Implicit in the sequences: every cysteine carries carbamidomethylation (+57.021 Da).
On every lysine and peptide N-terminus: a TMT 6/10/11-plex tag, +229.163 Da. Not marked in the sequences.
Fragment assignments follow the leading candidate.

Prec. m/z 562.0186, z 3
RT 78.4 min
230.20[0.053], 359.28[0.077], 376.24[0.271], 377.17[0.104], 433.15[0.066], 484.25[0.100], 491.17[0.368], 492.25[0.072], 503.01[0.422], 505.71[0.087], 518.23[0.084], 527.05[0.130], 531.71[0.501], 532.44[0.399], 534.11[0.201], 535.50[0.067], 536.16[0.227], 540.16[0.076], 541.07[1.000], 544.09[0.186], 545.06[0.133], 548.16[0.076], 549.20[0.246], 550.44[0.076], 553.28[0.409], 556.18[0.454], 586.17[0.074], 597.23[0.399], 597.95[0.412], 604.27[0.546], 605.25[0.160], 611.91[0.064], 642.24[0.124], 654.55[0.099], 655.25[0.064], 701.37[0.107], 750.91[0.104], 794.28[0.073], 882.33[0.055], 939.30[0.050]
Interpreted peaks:
541.07,b8 2+
604.27,y3
531.71,b8-H2O 2+
556.18,parent-H2O 3+
597.23,b9 2+
491.17,y2
376.24,y1
536.16,b3-H2O
605.25,y3 M+1
484.25,b7 2+
586.17,y3-H2O
492.25,y2 M+1
Possible sequences: {"NPLIVNSIIDK": "90%"}
Modifications: only the fixed ones | Calculated monoisotopic mass: 1683.0337 Da | Error: +0.2 ppm | Backbone bonds with an ion: 4 of 10 | Source protein: Dimethyladenosine transferase (Dimt1, Q9D0D4) | Location: 41-51 | Species: Mus musculus | Order taken from the database: N1-S7

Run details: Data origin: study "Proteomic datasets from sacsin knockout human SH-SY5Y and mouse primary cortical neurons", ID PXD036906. Organism: Mus musculus. The proteins were cleaved with trypsin. The spectra were recorded with CID fragmentation. Fragment masses are of low resolution, good to about 0.5 m/z.